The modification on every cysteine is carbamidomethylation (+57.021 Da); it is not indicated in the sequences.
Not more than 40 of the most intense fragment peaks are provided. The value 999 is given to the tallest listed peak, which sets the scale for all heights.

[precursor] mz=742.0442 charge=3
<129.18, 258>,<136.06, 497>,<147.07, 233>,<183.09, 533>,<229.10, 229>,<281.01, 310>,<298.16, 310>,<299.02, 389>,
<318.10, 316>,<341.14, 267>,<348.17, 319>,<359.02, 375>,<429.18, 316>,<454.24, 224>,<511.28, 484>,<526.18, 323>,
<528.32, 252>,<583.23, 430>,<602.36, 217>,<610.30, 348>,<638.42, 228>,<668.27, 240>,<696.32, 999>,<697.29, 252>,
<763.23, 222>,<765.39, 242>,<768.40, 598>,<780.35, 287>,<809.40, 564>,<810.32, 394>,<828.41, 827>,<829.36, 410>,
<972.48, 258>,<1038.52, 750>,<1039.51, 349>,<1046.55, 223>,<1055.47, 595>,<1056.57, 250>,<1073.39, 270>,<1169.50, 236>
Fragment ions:
147.07: y1+ +K
348.17: y3+ +SN
511.28: y4+ +Y
610.30: y5+ +V
828.41: y7+ +SM
1038.52: y9+ +PI
765.39: y13++
583.23: b5+
696.32: b6+ +I
809.40: b7+ +I
972.48: b8+ +Y
1073.39: b9+ +T
129.18: y1-H2O+
528.32: b9-H2O++
668.27: a6+
136.06: Imm-Y
697.29: b6+ iso1
829.36: y7+ iso1
Sequence: GLDCHIIYTIPISMVYSNK
Confidence: 0.99
Molecular formula: C100H158N24O29S2
Monoisotopic mass: 2223.1068 Da
Precursor mass error: +1.8 ppm
Bond coverage: 11 of 18
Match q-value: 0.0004
Precursor neutral mass: 2223.111 Da

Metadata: The sample analysed here came from Trichodesmium erythraeum IMS101. Conditions of this sample: strain: IMS101. Enzyme: trypsin. Mass spectrometer: Orbitrap Fusion. Low-resolution MS/MS; allow 0.5 m/z on fragment masses.